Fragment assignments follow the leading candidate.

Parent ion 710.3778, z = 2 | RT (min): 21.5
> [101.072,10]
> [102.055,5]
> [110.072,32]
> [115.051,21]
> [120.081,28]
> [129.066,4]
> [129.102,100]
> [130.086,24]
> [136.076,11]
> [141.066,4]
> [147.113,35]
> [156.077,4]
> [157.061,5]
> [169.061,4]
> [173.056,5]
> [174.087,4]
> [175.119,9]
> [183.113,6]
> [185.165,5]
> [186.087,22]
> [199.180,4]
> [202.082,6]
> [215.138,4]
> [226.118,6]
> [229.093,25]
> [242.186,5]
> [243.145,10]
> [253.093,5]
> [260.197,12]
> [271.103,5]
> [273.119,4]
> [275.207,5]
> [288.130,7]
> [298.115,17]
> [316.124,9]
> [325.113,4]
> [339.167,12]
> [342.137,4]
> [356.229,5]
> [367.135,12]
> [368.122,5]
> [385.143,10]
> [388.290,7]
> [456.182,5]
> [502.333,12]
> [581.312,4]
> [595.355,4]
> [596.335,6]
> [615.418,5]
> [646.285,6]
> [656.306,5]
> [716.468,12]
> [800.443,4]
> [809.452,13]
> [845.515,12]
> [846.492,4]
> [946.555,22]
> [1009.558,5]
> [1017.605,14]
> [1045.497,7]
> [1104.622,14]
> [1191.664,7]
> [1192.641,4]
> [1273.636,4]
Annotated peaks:
m/z 129.102: y_1-H2O
m/z 147.113: y_1
m/z 229.093: b_2
m/z 130.086: y_1-NH3
m/z 946.555: y_8
m/z 115.051: b_1
m/z 298.115: b_3-H2O
m/z 1104.622: y_10
m/z 1017.605: y_9
m/z 502.333: y_4
m/z 845.515: y_7
m/z 260.197: y_2
m/z 716.468: y_6
m/z 385.143: b_4-H2O
m/z 243.145: int. NK
m/z 316.124: b_3
m/z 388.290: y_3
m/z 1191.664: y_11
m/z 288.130: a_3
m/z 202.082: int. NS
m/z 596.335: y_11++
m/z 456.182: b_5-H2O
m/z 242.186: y_2-H2O
m/z 102.055: imm(E)
m/z 615.418: y_5
m/z 356.229: int. INK
m/z 215.138: int. TI
m/z 174.087: int. NS-CO
m/z 1273.636: b_12
First choice: [Carbamyl]-ANSSATETINKLK
Probability correct: 0.99
Molecular formula: C58H102N18O23; Theoretical neutral mass: 1418.7365 Da; Matched intensity: 61%; Protein: Desmoplakin (DSP, P15924); Residues whose order the peaks leave open: none

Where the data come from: The sample was obtained from Homo sapiens. Recorded for this sample: material: lung tissue; clinical group: lung squamous cell carcinoma tumor; method: label-free LC-MS/MS, Q Exactive, basic reversed-phase fractionation; fraction: bRPLC fraction 10. Protease for the digest: trypsin. The experiment used HCD for fragmentation.